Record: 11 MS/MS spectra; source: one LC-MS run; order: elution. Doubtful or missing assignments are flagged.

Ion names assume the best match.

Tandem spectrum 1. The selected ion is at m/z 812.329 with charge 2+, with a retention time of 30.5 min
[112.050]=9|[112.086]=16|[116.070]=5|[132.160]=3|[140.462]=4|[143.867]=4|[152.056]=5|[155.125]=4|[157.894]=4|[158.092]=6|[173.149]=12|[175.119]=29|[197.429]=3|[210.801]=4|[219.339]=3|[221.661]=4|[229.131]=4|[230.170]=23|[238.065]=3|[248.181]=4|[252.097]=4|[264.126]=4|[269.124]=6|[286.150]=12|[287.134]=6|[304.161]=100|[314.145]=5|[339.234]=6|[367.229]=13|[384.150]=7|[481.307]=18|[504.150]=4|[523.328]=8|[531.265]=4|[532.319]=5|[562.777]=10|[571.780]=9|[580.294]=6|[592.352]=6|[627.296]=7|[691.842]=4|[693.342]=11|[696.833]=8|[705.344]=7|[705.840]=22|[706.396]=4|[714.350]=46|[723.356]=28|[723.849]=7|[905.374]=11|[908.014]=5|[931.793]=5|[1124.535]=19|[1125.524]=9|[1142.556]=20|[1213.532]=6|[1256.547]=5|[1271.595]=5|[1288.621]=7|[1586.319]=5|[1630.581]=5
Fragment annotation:
175.119,y1+ +R
304.161,y2+ +E
367.229,b1+ +(+229.16)-H
523.328,b2+ +R
158.092,y1-NH3+
286.150,y2-H2O+
287.134,y2-NH3+
592.352,b3-H3PO4+
706.396,b4-H3PO4+
339.234,a1+
112.086,R-NH3 immonium
230.170,cleaved tag
Best match: (+229.16)-HRS(+79.97)NS(+79.97)FSDER [60%]; (+229.16)-HRS(+79.97)NSFS(+79.97)DER [35%]
Same sequence; the site is what is uncertain.

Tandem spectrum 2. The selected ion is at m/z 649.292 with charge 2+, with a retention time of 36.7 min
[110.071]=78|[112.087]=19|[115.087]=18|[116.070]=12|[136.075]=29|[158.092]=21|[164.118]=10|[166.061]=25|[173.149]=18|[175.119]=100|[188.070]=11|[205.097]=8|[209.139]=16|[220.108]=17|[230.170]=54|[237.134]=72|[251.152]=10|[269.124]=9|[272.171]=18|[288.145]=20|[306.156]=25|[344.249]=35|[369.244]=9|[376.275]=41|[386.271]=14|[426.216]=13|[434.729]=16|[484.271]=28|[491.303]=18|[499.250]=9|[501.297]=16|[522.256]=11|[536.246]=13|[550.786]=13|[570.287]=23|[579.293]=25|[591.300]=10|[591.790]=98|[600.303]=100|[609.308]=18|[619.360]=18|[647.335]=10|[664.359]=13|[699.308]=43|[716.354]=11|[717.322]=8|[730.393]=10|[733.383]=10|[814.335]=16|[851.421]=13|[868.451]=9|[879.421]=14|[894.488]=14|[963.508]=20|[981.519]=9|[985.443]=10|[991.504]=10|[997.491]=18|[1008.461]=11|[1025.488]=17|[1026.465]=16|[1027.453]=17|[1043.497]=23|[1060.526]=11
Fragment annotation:
175.119,y1+ +R
386.271,b1+ +(+229.16)-R
501.297,b2+ +D
664.359,b3+ +Y
158.092,y1-NH3+
536.246,y4-H3PO4+
699.308,y5-H3PO4+
484.271,b2-NH3+
647.335,b3-NH3+
733.383,b4-H3PO4+
814.335,b4-NH3+
1025.488,b6-H3PO4+
600.303,precursor-H3PO4++
112.087,R-NH3 immonium
136.075,Y immonium
230.170,cleaved tag
Best match: (+229.16)-RDYS(+79.97)YER [99%]
Molecular formula: C50[13C]4H82N14[15N]O20P
Share of listed intensity explained: 35%
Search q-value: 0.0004

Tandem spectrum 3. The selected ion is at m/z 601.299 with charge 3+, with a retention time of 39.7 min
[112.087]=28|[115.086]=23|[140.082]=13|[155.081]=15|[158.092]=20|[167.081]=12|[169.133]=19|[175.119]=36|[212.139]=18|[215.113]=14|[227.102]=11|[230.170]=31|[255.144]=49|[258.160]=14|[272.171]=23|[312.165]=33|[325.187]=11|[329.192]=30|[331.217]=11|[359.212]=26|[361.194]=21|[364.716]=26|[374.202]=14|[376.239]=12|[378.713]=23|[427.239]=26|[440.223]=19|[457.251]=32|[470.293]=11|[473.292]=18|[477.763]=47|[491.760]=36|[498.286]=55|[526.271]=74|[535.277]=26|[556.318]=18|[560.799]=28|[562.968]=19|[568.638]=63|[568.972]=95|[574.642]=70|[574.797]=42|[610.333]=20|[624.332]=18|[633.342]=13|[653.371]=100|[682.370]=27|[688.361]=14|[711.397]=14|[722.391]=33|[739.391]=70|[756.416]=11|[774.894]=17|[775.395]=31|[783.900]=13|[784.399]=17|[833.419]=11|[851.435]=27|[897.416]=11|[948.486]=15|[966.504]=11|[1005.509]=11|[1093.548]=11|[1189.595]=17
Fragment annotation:
175.119,y1+ +R
272.171,y2+ +P
329.192,y3+ +G
457.251,y4+ +Q
556.318,y5+ +V
653.371,y6+ +P
359.212,b1+ +(+229.16)-E
258.160,b2++ +R
756.416,b5+ +PSG
378.713,b5++
427.239,b6++ +P
491.760,b7++ +E
158.092,y1-NH3+
255.144,y2-NH3+
312.165,y3-NH3+
440.223,y4-NH3+
722.391,y7-H3PO4+
851.435,y8-H3PO4+
948.486,y9-H3PO4+
1005.509,y10-H3PO4+
1189.595,y12-H3PO4+
498.286,b2-NH3+
682.370,b4-NH3+
739.391,b5-NH3+
526.271,b8-H3PO4++
574.797,b9-H3PO4++
624.332,b10-H3PO4++
688.361,b11-H3PO4++
331.217,a1+
568.638,precursor-H3PO4+++
155.081,internal GP
227.102,internal PE
325.187,internal PVQ
112.087,R-NH3 immonium
230.170,cleaved tag
568.972,precursor-H3PO4+++ 13C
Best match: (+229.16)-ERPSGPES(+79.97)PVQGPR [99%]
Molecular formula: C70[13C]4H122N22[15N]O27P
Share of listed intensity explained: 67%
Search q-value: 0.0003

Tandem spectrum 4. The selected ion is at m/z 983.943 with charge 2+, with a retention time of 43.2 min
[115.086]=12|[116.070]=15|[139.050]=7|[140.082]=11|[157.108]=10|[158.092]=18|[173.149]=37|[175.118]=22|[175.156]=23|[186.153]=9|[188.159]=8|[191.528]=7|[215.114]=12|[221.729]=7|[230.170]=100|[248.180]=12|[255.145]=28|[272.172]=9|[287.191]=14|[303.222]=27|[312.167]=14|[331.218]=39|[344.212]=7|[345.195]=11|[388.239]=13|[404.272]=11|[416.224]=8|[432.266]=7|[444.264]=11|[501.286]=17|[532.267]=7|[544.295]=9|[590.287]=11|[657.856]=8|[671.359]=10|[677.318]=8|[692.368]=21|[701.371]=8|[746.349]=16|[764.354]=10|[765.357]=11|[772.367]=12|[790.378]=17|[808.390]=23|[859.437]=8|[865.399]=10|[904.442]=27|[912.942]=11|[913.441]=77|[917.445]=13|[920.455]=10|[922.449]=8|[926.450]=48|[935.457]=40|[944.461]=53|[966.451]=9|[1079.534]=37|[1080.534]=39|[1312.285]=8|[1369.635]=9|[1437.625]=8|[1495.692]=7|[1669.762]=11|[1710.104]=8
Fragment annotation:
175.118,y1+ +R
272.172,y2+ +P
416.224,y4+ +SG
590.287,y6+ +SS
677.318,y7+ +S
764.354,y8+ +S
865.399,y9+ +T
966.451,y10+ +T
1079.534,y11+ +L
331.218,b1+ +(+229.16)-T
432.266,b2+ +T
157.108,y1-H2O+
158.092,y1-NH3+
255.145,y2-NH3+
312.167,y3-NH3+
746.349,y8-H2O+
1437.625,y15-H3PO4+
501.286,b3-H3PO4+
790.378,b6-H3PO4+
303.222,a1+
404.272,a2+
230.170,cleaved tag
1080.534,y11+ 13C
Best match: (+229.16)-TTS(+79.97)SSDLTTSSSSSGPR [60%]; (+229.16)-TTSSS(+79.97)DLTTSSSSSGPR [20%]; (+229.16)-TTSS(+79.97)SDLTTSSSSSGPR [20%]
Same sequence; the site is what is uncertain.

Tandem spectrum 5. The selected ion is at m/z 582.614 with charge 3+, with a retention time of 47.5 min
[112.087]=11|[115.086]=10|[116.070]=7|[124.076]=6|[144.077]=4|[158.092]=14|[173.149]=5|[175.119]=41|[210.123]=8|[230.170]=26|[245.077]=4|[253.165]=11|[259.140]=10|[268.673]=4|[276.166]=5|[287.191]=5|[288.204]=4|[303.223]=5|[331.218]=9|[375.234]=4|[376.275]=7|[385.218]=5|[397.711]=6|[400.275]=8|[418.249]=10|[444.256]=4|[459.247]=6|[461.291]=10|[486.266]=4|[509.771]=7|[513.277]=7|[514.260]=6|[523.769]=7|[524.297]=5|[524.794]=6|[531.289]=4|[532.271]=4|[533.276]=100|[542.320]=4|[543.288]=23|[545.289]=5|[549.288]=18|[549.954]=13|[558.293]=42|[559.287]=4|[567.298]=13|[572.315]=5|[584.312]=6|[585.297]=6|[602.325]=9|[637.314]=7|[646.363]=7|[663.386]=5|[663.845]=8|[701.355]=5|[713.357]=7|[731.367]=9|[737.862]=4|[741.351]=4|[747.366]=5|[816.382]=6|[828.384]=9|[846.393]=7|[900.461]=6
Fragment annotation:
175.119,y1+ +R
276.166,y2+ +T
375.234,y3+ +V
331.218,b1+ +(+229.16)-T
418.249,b2+ +S
533.276,b3+ +D
646.363,b4+ +L
459.247,b6++ +RD
523.769,b7++ +E
559.287,b8++ +A
158.092,y1-NH3+
259.140,y2-NH3+
444.256,y4-H3PO4+
531.289,y5-H3PO4+
602.325,y6-H3PO4+
731.367,y7-H3PO4+
846.393,y8-H3PO4+
558.293,y10-H3PO4++
900.461,b6-NH3+
637.314,b10-H3PO4++
303.223,a1+
549.954,precursor-H3PO4+++
245.077,internal DE
385.218,internal DLR
514.260,internal LRDE
112.087,R-NH3 immonium
230.170,cleaved tag
Best match: (+229.16)-TSDLRDEASS(+79.97)VTR [70%]; (+229.16)-TSDLRDEAS(+79.97)SVTR [25%]
Same sequence; the site is what is uncertain.

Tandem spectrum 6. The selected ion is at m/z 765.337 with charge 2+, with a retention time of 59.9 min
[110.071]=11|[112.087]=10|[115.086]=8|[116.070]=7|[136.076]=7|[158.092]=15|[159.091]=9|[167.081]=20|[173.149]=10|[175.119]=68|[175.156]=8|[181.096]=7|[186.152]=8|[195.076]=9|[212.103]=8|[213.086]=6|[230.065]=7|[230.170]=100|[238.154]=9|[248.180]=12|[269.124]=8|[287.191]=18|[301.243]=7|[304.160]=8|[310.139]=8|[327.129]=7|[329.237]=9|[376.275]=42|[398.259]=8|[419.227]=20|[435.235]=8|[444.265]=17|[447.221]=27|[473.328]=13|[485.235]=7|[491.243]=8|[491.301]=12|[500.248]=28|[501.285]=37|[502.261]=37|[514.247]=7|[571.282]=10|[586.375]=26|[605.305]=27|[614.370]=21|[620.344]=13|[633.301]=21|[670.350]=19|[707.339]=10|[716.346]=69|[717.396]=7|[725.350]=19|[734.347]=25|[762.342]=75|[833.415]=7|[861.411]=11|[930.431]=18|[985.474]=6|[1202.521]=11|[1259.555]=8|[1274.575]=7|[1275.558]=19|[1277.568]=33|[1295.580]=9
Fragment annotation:
175.119,y1+ +R
304.160,y2+ +E
502.261,y4+ +PT
287.191,b1+ +(+229.16)-G
447.221,b2+ +C(+57.02)
633.301,b3+ +W
762.342,b4+ +E
861.411,b5+ +V
158.092,y1-NH3+
485.235,y4-NH3+
571.282,y5-H3PO4+
670.350,y6-H3PO4+
985.474,y8-H3PO4+
930.431,b6-H3PO4+
419.227,a2+
605.305,a3+
734.347,a4+
833.415,a5+
716.346,precursor-H3PO4++
112.087,R-NH3 immonium
159.091,W immonium
230.170,cleaved tag
Best match: (+229.16)-GC(+57.02)WEVS(+79.97)PTER [99%]
Molecular formula: C59[13C]4H98N16[15N]O23PS
Share of listed intensity explained: 53%

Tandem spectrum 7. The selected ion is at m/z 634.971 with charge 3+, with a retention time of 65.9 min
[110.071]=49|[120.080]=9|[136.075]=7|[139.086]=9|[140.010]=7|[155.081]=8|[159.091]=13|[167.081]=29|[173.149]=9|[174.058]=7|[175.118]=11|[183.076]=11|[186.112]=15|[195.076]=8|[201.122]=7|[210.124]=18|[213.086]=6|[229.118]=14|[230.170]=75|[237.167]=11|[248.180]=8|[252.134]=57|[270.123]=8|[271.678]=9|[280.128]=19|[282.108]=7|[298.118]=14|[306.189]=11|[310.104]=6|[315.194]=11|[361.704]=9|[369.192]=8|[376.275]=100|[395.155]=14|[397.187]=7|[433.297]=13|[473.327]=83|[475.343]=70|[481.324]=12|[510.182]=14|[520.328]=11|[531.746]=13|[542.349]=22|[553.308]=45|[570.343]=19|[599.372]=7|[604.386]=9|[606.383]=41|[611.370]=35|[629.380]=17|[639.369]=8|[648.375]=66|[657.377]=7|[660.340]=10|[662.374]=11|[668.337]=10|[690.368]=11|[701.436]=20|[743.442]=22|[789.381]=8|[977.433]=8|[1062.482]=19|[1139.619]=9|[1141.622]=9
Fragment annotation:
376.275,y1+ +K(+229.16)
475.343,y2+ +V
606.383,y3+ +M
743.442,y4+ +H
648.375,y9++
639.369,y9-H2O++
183.076,b2-H3PO4+
280.128,b3-H3PO4+
395.155,b4-H3PO4+
510.182,b5-H3PO4+
1062.482,b10-H3PO4+
531.746,b10-H3PO4++
553.308,internal PLRAD
690.368,internal PLRADH
110.071,H immonium
230.170,cleaved tag
Best match: (+42.01)-AS(+79.97)PDDPLRADHMVK(+229.16) [99%]
Molecular formula: C75[13C]4H129N21[15N]O28PS
Share of listed intensity explained: 47%
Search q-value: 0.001

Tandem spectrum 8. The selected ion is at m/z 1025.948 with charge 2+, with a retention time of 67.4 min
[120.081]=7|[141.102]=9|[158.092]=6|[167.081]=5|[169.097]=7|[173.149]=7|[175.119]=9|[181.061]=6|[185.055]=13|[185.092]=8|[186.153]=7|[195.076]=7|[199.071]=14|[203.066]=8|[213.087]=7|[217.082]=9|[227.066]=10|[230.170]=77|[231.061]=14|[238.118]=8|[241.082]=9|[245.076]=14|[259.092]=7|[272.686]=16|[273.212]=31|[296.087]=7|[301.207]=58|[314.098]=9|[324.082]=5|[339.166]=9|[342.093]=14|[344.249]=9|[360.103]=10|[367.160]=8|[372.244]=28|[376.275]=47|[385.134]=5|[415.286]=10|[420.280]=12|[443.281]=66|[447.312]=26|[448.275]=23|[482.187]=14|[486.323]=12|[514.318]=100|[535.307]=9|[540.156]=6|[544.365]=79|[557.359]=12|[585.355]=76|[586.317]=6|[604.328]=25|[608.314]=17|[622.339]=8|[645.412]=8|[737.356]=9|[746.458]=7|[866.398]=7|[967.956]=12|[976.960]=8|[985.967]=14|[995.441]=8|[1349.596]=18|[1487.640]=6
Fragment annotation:
175.119,y1+ +R
608.314,y6+
737.356,y7+ +E
866.398,y8+ +E
995.441,y9+ +E
1349.596,y12+ +PQE
301.207,b1+ +(+229.16)-A
448.275,b2+ +F
535.307,b3+ +S
158.092,y1-NH3+
604.328,b4-H3PO4+
273.212,a1+
420.280,a2+
976.960,precursor-H3PO4++
120.081,F immonium
230.170,cleaved tag
Best match: (+229.16)-AFSS(+79.97)PQEEEEAGFTGR [99%]
Molecular formula: C82[13C]4H129N21[15N]O34P
Share of listed intensity explained: 29%
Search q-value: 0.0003

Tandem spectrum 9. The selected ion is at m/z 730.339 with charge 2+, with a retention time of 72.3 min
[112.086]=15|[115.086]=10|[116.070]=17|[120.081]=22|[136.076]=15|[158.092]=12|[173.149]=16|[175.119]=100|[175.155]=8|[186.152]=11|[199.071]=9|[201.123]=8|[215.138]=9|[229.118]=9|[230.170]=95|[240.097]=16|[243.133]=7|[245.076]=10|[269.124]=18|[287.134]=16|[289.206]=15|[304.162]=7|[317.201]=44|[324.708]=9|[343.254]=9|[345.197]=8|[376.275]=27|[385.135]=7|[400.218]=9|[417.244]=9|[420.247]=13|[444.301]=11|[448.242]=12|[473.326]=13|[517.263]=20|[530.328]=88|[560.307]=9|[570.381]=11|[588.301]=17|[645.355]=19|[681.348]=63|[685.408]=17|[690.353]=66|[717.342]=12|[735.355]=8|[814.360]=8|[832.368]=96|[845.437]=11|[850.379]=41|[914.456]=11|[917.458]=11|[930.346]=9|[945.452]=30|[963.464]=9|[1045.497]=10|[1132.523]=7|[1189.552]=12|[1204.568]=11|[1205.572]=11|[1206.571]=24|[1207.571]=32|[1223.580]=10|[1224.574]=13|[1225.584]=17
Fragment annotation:
175.119,y1+ +R
304.162,y2+ +E
417.244,y3+ +L
530.328,y4+ +L
645.355,y5+ +D
845.437,y7+ +AE
317.201,b1+ +(+229.16)-S
448.242,b2+ +M
930.346,b6+
158.092,y1-NH3+
287.134,y2-NH3+
400.218,y3-NH3+
914.456,y8-H3PO4+
1045.497,y9-H3PO4+
517.263,b3-H3PO4+
588.301,b4-H3PO4+
717.342,b5-H3PO4+
832.368,b6-H3PO4+
945.452,b7-H3PO4+
289.206,a1+
420.247,a2+
681.348,precursor-H3PO4++
201.123,internal DL-CO
215.138,internal LE-CO
229.118,internal DL
243.133,internal LE
245.076,internal ED
112.086,R-NH3 immonium
230.170,cleaved tag
Best match: (+229.16)-SMS(+79.97)AEDLLER [99%]
Molecular formula: C54[13C]4H100N14[15N]O24PS
Share of listed intensity explained: 59%

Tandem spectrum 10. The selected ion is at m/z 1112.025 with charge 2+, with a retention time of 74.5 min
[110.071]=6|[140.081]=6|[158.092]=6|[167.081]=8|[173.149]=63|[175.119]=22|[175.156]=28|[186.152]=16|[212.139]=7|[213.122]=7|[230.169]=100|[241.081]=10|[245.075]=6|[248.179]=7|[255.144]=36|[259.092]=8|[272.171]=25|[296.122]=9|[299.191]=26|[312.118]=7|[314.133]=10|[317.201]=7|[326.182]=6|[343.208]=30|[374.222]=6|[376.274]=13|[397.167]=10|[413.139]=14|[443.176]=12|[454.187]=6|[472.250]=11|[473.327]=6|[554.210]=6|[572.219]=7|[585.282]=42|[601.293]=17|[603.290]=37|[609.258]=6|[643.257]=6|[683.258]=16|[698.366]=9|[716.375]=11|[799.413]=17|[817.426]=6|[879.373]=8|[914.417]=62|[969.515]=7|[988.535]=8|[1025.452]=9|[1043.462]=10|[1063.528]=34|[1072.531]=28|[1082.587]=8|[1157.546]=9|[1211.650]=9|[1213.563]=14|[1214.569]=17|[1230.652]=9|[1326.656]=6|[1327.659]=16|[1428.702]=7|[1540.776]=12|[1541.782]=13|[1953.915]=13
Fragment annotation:
175.119,y1+ +R
272.171,y2+ +P
343.208,y3+ +A
472.250,y4+ +E
601.293,y5+ +E
914.417,y8+ +PSE
1043.462,y9+ +E
1213.563,y11+ +GL
1326.656,y12+ +L
1540.776,y14+ +LT
397.167,b1+ +(+229.16)-S(+79.97)
454.187,b2+ +G
683.258,b5+ +GGD
158.092,y1-NH3+
255.144,y2-NH3+
326.182,y3-NH3+
1025.452,y9-H2O+
585.282,b5-H3PO4+
698.366,b6-H3PO4+
799.413,b7-H3PO4+
879.373,b7-H2O+
969.515,b9-H3PO4+
1211.650,b11-H3PO4+
296.122,internal EPS-H2O
314.133,internal EPS
443.176,internal EPSE
572.219,internal PSEEE
643.257,internal PSEEEA
230.169,cleaved tag
1214.569,y11+ 13C
1541.782,y14+ 13C
Best match: (+229.16)-S(+79.97)GGGDLTLGLEPSEEEAPR [98%]
Molecular formula: C87[13C]4H149N23[15N]O38P
Share of listed intensity explained: 56%
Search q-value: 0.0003

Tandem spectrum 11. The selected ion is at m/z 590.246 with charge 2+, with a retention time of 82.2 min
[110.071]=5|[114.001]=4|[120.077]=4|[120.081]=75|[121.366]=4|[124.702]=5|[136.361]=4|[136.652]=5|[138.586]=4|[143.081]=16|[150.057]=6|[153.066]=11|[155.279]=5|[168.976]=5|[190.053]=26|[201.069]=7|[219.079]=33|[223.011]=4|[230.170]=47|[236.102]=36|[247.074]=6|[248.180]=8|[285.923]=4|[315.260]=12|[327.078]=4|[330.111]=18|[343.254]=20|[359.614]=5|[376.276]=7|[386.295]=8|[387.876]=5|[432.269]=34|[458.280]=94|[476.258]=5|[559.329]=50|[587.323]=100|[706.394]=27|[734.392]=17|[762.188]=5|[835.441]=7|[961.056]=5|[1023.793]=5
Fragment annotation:
150.057,y1+ +M
343.254,b1+ +(+229.16)-I
458.280,b2+ +D
587.323,b3+ +E
734.392,b4+ +F
219.079,y2-H3PO4+
315.260,a1+
559.329,a3+
706.394,a4+
120.081,F immonium
230.170,cleaved tag
Best match: (+229.16)-IDEFES(+79.97)M [99%]
Molecular formula: C45[13C]4H76N8[15N]O20PS
Share of listed intensity explained: 64%
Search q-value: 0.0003

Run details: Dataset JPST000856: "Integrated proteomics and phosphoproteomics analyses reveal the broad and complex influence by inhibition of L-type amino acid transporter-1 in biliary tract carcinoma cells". Sample: Homo sapiens. Peptides were generated by digestion with trypsin. The instrument in this experiment was Q Exactive.